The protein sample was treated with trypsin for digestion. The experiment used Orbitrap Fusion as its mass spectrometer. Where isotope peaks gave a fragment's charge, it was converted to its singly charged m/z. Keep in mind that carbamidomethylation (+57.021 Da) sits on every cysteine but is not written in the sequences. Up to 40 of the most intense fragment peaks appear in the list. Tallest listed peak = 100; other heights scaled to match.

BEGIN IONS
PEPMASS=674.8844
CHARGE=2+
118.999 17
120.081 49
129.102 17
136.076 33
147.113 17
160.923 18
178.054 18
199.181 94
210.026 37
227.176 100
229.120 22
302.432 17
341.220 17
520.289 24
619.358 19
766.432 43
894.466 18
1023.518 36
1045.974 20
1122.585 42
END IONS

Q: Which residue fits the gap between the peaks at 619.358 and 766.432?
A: The gap amounts to 147.074; the matching residue is phenylalanine (F) at residue mass 147.068.

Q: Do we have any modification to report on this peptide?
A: No, nothing to report.

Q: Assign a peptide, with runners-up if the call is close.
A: {"LLVEQFVTFPR": "99%"}

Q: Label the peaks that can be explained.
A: 120.081 (imm. F) | 199.181 (a(2)) | 227.176 (b(2)) | 229.120 (internal VE) | 520.289 (y(4)) | 619.358 (y(5)) | 766.432 (y(6)) | 894.466 (y(7)) | 1023.518 (y(8)) | 1122.585 (y(9))

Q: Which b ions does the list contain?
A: b2.